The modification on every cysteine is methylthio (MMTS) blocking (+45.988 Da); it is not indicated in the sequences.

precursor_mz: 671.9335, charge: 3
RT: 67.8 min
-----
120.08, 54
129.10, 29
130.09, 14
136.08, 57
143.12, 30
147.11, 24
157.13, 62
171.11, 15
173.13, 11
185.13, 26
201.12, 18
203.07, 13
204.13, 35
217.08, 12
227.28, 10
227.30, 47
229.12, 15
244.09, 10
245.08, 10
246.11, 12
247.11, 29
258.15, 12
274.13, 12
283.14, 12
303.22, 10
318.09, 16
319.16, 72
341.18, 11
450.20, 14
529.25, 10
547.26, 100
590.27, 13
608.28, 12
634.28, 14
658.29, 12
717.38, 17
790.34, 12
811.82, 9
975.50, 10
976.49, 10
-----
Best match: AIFSDDSEDDEDQPMN(deam)GK (0.90)
Modified residues: deamidation on N16; Formula: C81H120N20O38S; Cleavages seen: 7 of 17; Measured neutral mass: 2012.779 Da; Residues the ladder does not order: A1-I2, F3-E11, D12-Q13
Peak labels:
-----
120.08, 54 [immonium F]
129.10, 29 [y1-H2O]
130.09, 14 [y1-NH3]
136.08, 57 [?]
143.12, 30 [?]
147.11, 24 [y1]
157.13, 62 [a2]
171.11, 15 [?]
173.13, 11 [?]
185.13, 26 [b2]
201.12, 18 [?]
203.07, 13 [SD internal]
204.13, 35 [y2]
217.08, 12 [SE internal]
227.28, 10 [?]
227.30, 47 [?]
229.12, 15 [?]
244.09, 10 [DQ internal]
245.08, 10 [ED internal]
246.11, 12 [?]
247.11, 29 [?]
258.15, 12 [?]
274.13, 12 [y5++]
283.14, 12 [?]
303.22, 10 [?]
318.09, 16 [SDD internal]
319.16, 72 [y3]
341.18, 11 [?]
450.20, 14 [y4]
529.25, 10 [?]
547.26, 100 [y5]
590.27, 13 [?]
608.28, 12 [?]
634.28, 14 [?]
658.29, 12 [y6-NH3]
717.38, 17 [?]
790.34, 12 [y7]
811.82, 9 [?]
975.50, 10 [?]
976.49, 10 [?]
-----

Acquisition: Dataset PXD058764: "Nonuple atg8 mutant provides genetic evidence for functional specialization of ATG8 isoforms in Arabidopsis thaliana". The sample was sourced from Arabidopsis thaliana. Conditions of this sample: strain: Col-0; material: seedlings, 7-day-old; extract: streptavidin pull-down of biotinylated proteins, on-bead trypsin digest. The proteins had been digested by trypsin. The mass spectrometer used was Orbitrap Exploris 480, with HCD as the fragmentation method.